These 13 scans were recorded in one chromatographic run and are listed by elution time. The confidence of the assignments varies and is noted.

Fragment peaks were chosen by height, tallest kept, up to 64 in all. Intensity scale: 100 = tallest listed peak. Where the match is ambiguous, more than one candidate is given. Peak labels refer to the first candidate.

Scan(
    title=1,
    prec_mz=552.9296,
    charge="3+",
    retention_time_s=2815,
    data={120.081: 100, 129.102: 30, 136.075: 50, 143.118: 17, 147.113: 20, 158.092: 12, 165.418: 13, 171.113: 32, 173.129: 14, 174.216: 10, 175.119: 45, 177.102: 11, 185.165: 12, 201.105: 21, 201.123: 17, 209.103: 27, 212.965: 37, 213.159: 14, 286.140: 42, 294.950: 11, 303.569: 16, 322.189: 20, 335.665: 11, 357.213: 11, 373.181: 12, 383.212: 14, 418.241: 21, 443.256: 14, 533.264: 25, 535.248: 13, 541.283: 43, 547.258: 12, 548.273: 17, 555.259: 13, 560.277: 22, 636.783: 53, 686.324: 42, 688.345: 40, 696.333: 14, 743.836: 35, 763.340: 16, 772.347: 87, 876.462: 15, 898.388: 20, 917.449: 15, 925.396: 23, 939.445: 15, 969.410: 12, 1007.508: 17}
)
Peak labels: 175.119 is y1+ +R, 383.212 is y3+ +AH, 541.283 is y5+ +GT, 688.345 is y6+ +F, 555.259 is y10++, 636.783 is y11++ +Y, 686.324 is y12++ +V, 743.836 is y13++ +D, 772.347 is y14++ +G, 171.113 is b2+ +LG, 286.140 is b3+ +D, 548.273 is b5+ +VY, 898.388 is b8+ +VND[Cation:Na], 158.092 is y1-NH3+, 763.340 is y14-H2O++, 143.118 is a2+, 547.258 is parent-NH3+++, 209.103 is internal-AH, 120.081 is imm. F, 136.075 is imm. Y
Sequence: LGDVYVNDAFGTAHR with a sodium ion in place of a proton (+21.982 Da); the site is not settled
Assignment confidence: 90%
Lower-ranked matches: none

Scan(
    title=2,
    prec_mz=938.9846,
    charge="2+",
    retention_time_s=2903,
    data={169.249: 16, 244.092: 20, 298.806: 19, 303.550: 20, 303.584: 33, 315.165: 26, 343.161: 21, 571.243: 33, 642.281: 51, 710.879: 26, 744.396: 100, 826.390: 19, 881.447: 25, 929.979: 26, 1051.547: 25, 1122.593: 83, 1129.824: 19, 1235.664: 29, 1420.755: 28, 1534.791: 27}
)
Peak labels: 744.396 is y8+, 881.447 is y9+ +H, 1051.547 is y11+ +LG, 1122.593 is y12+ +A, 1235.664 is y13+ +I, 1420.755 is y16+ +GGA, 710.879 is y16++, 1534.791 is y17+ +N, 244.092 is b2+ +[Formyl]-TN, 343.161 is b3+ +V, 571.243 is b6+ +NGG, 642.281 is b7+ +A, 826.390 is b9+ +IA, 315.165 is a3+, 929.979 is parent-H2O++
Sequence: [Formyl]-TNVNGGAIALGHPLAGSGSR
Assignment confidence: 40%
Lower-ranked matches: none

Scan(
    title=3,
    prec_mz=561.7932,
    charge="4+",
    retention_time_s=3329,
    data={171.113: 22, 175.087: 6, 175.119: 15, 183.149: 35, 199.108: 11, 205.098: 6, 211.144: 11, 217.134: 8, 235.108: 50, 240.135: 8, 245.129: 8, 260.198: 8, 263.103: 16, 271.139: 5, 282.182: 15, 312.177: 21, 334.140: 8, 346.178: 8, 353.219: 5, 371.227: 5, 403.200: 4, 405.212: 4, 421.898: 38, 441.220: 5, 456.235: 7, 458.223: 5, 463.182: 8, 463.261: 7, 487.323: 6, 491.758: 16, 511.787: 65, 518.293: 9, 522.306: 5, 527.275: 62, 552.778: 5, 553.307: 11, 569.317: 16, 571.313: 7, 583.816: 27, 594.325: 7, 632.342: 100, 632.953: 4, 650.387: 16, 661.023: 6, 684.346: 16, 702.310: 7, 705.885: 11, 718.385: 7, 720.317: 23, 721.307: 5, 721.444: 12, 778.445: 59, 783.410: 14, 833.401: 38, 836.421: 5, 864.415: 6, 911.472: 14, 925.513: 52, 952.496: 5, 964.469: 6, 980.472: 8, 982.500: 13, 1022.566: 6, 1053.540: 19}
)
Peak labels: 175.119 is y1+ +R, 312.177 is y2+ +H, 441.220 is y3+ +E, 569.317 is y4+ +K, 684.346 is y5+ +D, 783.410 is y6+ +V, 911.472 is y7+ +Q, 456.235 is y7++, 982.500 is y8+ +A, 491.758 is y8++, 1053.540 is y9+ +A, 527.275 is y9++, 583.816 is y10++ +I, 632.342 is y11++ +P, 421.898 is y11+++, 705.885 is y12++ +F, 594.325 is y15+++ +KEL, 661.023 is y17+++ +AE, 263.103 is b2+ +DF, 334.140 is b3+ +A, 463.182 is b4+ +E, 720.317 is b6+ +KE, 833.401 is b7+ +L, 980.472 is b8+ +F, 702.310 is b6-H2O+, 235.108 is a2+, 183.149 is internal-PI-CO, 211.144 is internal-PI, 217.134 is internal-FP-CO, 245.129 is internal-FP, 271.139 is internal-AAQ, 282.182 is internal-PIA, 353.219 is internal-PIAA, 371.227 is internal-KEL, 458.223 is internal-AEKE, 518.293 is internal-KELF
Sequence: DFAEKELFPIAAQVDKEHR selected as M+1
Assignment confidence: 99%
Lower-ranked matches: none

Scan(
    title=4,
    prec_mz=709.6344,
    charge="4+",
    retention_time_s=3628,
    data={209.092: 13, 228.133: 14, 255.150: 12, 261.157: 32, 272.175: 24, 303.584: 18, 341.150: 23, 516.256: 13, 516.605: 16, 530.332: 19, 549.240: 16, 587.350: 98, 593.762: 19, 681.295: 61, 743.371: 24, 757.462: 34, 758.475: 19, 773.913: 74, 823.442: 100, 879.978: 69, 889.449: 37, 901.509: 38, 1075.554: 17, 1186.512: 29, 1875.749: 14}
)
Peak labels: 261.157 is y2+ +NK, 530.332 is y5+ +GLV, 587.350 is y6+ +G, 757.462 is y8+ +GL, 901.509 is y10+ +GS, 1075.554 is y11+ +C[Propionamide], 773.913 is b13++, 823.442 is b14++ +V, 879.978 is b15++ +I, 272.175 is a2+, 228.133 is internal-QV
Sequence: WLLSHTEQRPQVAVIC[Propionamide]GSGLGGLVNK selected as M+2
Assignment confidence: 90%
Lower-ranked matches: none

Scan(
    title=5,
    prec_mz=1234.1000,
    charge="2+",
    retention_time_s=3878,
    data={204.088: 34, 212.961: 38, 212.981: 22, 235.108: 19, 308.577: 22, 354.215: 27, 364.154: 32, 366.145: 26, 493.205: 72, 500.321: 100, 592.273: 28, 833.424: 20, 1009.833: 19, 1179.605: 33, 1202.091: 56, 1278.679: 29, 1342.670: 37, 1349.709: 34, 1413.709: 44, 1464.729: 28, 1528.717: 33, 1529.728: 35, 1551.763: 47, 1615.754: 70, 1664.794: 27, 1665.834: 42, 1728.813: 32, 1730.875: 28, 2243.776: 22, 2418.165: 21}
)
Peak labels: 500.321 is y4+, 1179.605 is y11+, 1342.670 is y12+ +Y, 1413.709 is y13+ +A, 1528.717 is y14+ +D, 1615.754 is y15+ +S, 1728.813 is y16+ +L, 364.154 is b3+ +EFS, 1278.679 is y12-CH4SO+, 1349.709 is y13-CH4SO+, 1464.729 is y14-CH4SO+, 1551.763 is y15-CH4SO+, 493.205 is b4-H2O+, 592.273 is b5-H2O+, 833.424 is b7-H2O+, 235.108 is internal-FS, 354.215 is internal-PQK, 1529.728 is y14+ isotope
Sequence: EFSFVQLSDAYSTGSSLM[Oxidation]PQKK selected as M+1
Assignment confidence: 90%
Lower-ranked matches: none

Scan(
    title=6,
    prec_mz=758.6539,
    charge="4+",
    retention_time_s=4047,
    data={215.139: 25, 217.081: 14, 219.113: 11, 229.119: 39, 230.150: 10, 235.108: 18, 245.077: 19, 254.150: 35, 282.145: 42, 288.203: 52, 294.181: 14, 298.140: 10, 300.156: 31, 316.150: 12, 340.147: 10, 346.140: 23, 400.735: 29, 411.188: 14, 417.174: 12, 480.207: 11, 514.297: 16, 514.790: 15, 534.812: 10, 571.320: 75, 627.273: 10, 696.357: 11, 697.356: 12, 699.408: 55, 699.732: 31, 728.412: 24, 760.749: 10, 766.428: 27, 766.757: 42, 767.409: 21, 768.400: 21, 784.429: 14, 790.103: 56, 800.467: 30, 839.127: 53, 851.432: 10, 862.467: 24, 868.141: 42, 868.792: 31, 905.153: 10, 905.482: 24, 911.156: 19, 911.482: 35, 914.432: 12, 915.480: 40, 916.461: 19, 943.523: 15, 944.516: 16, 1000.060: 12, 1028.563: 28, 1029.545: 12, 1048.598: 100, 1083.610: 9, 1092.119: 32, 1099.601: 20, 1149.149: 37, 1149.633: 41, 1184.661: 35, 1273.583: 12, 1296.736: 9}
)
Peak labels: 288.203 is y2+ +IR, 514.297 is y4+ +PE, 571.320 is y5+ +G, 699.408 is y6+ +K, 800.467 is y7+ +T, 400.735 is y7++, 915.480 is y8+ +D, 1028.563 is y9+ +L, 514.790 is y9++, 1099.601 is y10+ +A, 943.523 is y17++, 1000.060 is y18++ +L, 1048.598 is y19++ +P, 1092.119 is y20++ +S, 728.412 is y20+++, 1149.149 is y21++ +N, 766.428 is y21+++, 1184.661 is y22++ +A, 790.103 is y22+++, 839.127 is y23+++ +F, 868.141 is y24+++ +S, 911.156 is y25+++ +E, 300.156 is b3+ +EAV, 1083.610 is y20-NH3++, 282.145 is b3-H2O+, 411.188 is b4-H2O+, 217.081 is internal-ES, 219.113 is internal-FA, 229.119 is internal-VE, 230.150 is internal-TK, 235.108 is internal-SF, 298.140 is internal-VES-H2O, 316.150 is internal-VES, 766.757 is y21+++ isotope
Sequence: EAVESFANSPLSYRPVAIALDTKGPEIR selected as M+1
Assignment confidence: 98%
Lower-ranked matches: none

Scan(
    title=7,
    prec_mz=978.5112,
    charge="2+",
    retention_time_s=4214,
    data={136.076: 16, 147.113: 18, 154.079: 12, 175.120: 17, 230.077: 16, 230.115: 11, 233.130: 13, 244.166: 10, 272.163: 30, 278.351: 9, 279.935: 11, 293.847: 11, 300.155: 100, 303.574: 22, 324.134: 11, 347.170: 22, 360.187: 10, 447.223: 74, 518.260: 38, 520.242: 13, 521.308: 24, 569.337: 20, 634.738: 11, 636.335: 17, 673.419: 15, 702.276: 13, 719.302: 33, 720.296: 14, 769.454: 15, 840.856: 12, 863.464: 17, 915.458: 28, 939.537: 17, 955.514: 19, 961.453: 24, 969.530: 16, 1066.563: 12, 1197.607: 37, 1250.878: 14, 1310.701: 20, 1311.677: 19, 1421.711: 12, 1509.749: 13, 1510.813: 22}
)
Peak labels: 147.113 is y1+ +K, 569.337 is y5+, 769.454 is y7+ +SI, 955.514 is y9+ +GE, 1197.607 is y11+ +NQ, 1310.701 is y12+ +I, 300.155 is b3+ +[Formyl]-SAL, 447.223 is b4+ +F, 518.260 is b5+ +A, 1066.563 is y10-NH3+, 272.163 is a3+, 347.170 is internal-FAQ
Sequence: [Formyl]-SALFAQINQGESITHALK
Assignment confidence: 90%
Lower-ranked matches: none

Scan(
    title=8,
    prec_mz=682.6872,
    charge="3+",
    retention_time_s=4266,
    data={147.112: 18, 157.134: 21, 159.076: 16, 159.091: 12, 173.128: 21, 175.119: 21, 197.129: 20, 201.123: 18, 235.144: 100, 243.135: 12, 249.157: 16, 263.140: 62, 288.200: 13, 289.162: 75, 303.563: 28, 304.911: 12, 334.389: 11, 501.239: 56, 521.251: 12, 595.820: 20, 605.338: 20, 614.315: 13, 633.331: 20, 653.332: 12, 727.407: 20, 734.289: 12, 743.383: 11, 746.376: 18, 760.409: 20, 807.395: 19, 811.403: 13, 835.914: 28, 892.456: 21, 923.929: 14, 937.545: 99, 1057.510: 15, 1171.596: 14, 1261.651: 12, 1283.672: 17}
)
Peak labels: 175.119 is y1+ +R, 289.162 is y2+ +N, 501.239 is y4+ +PD, 614.315 is y5+ +I, 727.407 is y6+ +L, 937.545 is y8+ +PL, 807.395 is y13++, 835.914 is y14++ +G, 892.456 is y15++ +I, 263.140 is b2+ +VY, 235.144 is a2+, 159.091 is imm. W
Sequence: VYIGSFW[Dioxidation]SHPLLIPDNR
Assignment confidence: 85%
Lower-ranked matches: none

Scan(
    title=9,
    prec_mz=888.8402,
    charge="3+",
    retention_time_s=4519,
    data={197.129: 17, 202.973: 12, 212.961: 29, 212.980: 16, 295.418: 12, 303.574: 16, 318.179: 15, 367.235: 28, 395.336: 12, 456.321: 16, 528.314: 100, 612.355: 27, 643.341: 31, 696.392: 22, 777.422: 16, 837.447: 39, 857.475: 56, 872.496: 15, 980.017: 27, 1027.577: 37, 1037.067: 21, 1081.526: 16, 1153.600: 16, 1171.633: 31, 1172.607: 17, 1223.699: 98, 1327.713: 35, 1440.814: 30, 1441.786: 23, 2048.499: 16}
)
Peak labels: 318.179 is y3+ +NGK, 528.314 is y5+ +PI, 643.341 is y6+ +D, 857.475 is y8+ +TI, 1027.577 is y10+ +GI, 1223.699 is y12+ +PV, 612.355 is y12++, 456.321 is b4+, 1171.633 is b12+, 1327.713 is b14+ +VG, 1440.814 is b15+ +L, 197.129 is internal-PV, 367.235 is internal-VGLP
Sequence: KTLIANDGTSLGVGLPVGITIDPINGK selected as M+1
Assignment confidence: 90%
Lower-ranked matches: none

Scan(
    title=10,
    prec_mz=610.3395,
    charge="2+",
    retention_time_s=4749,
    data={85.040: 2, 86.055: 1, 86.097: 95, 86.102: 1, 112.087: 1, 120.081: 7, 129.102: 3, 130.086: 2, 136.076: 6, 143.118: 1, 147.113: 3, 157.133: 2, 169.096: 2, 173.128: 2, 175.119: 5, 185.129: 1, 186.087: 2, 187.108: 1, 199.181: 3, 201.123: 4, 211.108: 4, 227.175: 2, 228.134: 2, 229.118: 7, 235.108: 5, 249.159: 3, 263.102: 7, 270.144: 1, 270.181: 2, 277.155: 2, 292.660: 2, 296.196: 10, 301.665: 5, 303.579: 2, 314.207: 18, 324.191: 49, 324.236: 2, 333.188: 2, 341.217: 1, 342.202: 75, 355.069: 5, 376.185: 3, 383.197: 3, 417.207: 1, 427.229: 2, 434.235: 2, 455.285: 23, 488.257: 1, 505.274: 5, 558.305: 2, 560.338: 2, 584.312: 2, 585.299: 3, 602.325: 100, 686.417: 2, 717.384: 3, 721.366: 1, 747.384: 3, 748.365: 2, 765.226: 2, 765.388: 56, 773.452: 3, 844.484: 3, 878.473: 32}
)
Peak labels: 175.119 is y1+ +R, 333.188 is y3+ +TG, 434.235 is y4+ +T, 505.274 is y5+ +A, 602.325 is y6+ +P, 301.665 is y6++, 765.388 is y7+ +Y, 383.197 is y7++, 878.473 is y8+ +L, 229.118 is b2+ +[Formyl]-LS, 342.202 is b3+ +I, 455.285 is b4+ +L, 417.207 is y4-NH3+, 584.312 is y6-H2O+, 585.299 is y6-NH3+, 292.660 is y6-H2O++, 747.384 is y7-H2O+, 748.365 is y7-NH3+, 211.108 is b2-H2O+, 324.191 is b3-H2O+, 201.123 is a2+, 314.207 is a3+, 169.096 is internal-PA, 199.181 is internal-IL-CO, 227.175 is internal-IL, 249.159 is internal-LY-CO, 270.144 is internal-PAT, 277.155 is internal-LY, 86.097 is imm. L/I, 112.087 is imm. R-NH3, 136.076 is imm. Y
Sequence: [Formyl]-LSILYPATTGR
Assignment confidence: 90%
Lower-ranked matches: none

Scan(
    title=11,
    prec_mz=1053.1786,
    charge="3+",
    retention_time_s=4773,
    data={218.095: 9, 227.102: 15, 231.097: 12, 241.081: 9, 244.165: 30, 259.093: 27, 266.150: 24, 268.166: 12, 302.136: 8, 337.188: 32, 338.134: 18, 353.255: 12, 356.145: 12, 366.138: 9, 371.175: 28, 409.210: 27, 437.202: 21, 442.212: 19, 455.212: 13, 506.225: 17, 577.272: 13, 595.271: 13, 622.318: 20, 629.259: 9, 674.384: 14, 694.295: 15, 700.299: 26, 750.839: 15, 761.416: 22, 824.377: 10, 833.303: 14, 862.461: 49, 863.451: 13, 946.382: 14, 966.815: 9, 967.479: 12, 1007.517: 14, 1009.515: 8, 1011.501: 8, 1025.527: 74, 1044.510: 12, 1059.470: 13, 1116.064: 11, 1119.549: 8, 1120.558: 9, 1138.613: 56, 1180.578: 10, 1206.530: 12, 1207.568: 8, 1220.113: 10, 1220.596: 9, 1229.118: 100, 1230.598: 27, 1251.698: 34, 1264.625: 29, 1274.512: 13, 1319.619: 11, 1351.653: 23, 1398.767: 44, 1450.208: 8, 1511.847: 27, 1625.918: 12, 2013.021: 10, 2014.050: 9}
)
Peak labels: 244.165 is y2+ +PK, 674.384 is y7+, 761.416 is y8+ +S, 862.461 is y9+ +T, 1025.527 is y10+ +Y, 1138.613 is y11+ +L, 1251.698 is y12+ +L, 1398.767 is y13+ +F, 1511.847 is y14+ +L, 1116.064 is y21++, 1180.578 is y22++ +E, 1229.118 is y23++ +P, 1264.625 is y24++ +A, 1351.653 is y25++ +C[Propionamide], 966.815 is y27+++ +PV, 259.093 is b2+ +EE, 356.145 is b3+ +P, 455.212 is b4+ +V, 629.259 is b5+ +C[Propionamide], 700.299 is b6+ +A, 1007.517 is y10-H2O+, 1220.113 is y23-H2O++, 1220.596 is y23-NH3++, 241.081 is b2-H2O+, 338.134 is b3-H2O+, 437.202 is b4-H2O+, 231.097 is a2+, 227.102 is internal-EP, 371.175 is internal-PVC[Propionamide], 442.212 is internal-PVC[Propionamide]A
Sequence: EEPVC[Propionamide]APESMGSEDILFLLYTSGSTGKPK selected as M+1
Assignment confidence: 99%
Lower-ranked matches: none

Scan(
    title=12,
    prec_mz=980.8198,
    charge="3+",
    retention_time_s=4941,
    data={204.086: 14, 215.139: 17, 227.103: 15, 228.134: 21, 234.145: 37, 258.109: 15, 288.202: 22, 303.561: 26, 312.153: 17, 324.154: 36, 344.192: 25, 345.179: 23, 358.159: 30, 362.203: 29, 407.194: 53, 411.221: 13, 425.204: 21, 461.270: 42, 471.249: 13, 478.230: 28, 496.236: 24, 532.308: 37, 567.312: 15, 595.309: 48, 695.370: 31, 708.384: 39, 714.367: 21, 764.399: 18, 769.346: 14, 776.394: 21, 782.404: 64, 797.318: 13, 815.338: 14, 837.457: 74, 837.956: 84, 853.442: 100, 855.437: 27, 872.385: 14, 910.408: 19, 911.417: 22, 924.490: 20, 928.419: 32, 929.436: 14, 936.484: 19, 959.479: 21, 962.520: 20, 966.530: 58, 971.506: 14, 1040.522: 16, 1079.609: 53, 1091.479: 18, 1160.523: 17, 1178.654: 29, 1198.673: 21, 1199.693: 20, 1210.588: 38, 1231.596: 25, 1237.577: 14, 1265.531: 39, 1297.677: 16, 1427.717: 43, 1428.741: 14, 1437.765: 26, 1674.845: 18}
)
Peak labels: 234.145 is y2+ +SK, 362.203 is y3+ +Q, 461.270 is y4+ +V, 532.308 is y5+ +A, 695.370 is y6+ +Y, 782.404 is y7+ +S, 853.442 is y8+ +A, 966.530 is y9+ +L, 1079.609 is y10+ +L, 837.457 is y16++, 924.490 is y17++ +C[Propionamide], 358.159 is b3+ +EDI, 471.249 is b4+ +L, 815.338 is b7+ +NDD, 928.419 is b8+ +I, 1091.479 is b9+ +Y, 1265.531 is b10+ +C[Propionamide], 344.192 is y3-H2O+, 345.179 is y3-NH3+, 764.399 is y7-H2O+, 797.318 is b7-H2O+, 910.408 is b8-H2O+, 227.103 is internal-PE, 228.134 is internal-LN, 324.154 is internal-PPE, 425.204 is internal-PPET, 496.236 is internal-PPETA, 595.309 is internal-PPETAV, 837.956 is y16++ isotope, 911.417 is b8-H2O+ isotope
Sequence: EDILNDDIYC[Propionamide]PPETAVLLASYAVQSK selected as M+2
Assignment confidence: 99%
Lower-ranked matches: none

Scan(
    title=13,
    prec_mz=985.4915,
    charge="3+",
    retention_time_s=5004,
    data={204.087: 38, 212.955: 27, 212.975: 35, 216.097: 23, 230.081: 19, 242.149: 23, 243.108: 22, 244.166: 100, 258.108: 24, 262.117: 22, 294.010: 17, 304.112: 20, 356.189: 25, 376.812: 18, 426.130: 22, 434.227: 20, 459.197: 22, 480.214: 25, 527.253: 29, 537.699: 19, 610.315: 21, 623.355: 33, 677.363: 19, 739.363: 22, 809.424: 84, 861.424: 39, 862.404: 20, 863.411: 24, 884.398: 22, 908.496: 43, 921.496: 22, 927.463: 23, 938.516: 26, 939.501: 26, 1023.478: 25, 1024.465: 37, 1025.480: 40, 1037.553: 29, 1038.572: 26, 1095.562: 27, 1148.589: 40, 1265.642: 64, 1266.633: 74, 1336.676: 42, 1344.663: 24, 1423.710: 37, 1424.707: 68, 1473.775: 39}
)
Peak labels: 623.355 is y5+, 809.424 is y6+ +W, 908.496 is y7+ +V, 1265.642 is y10+ +GNW, 1336.676 is y11+ +A, 1423.710 is y12+ +S, 262.117 is b2+ +NF, 861.424 is b8+, 459.197 is b4-H2O+, 216.097 is internal-SAG, 242.149 is internal-GAL, 243.108 is internal-AGN, 1424.707 is y12+ isotope
Sequence: NFNTLEAAAGALQN[Deamidated]LSAGNWVWATYIR selected as M+2
Assignment confidence: 45%
Lower-ranked matches: NFNTLEAAAGALQ[Deamidated]NLSAGNWVWATYIR selected as M+2 (20%); NFN[Deamidated]TLEAAAGALQNLSAGNWVWATYIR selected as M+2 (15%); NFNTLEAAAGALQNLSAGNWVWATYIR selected as M+3 (5%)
A deamidated peptide is hard to tell from a heavier isotope of the unmodified one.

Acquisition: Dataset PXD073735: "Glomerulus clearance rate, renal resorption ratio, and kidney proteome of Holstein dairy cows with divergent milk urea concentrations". The sample was obtained from Bos taurus. The study asks why Holstein dairy cows with high milk urea concentrations have lower renal clearance of urea, uric acid and creatinine. It compares renal clearance and the kidney cortex and medulla proteome of 9 high-milk-urea cows with 9 low-milk-urea cows kept on the same diet. Sample details: strain: German Holstein; material: kidney cortex and medulla; medium: total mixed ration, 15% crude protein. The digestion used trypsin. Mass spectrometer used: Q Exactive HF.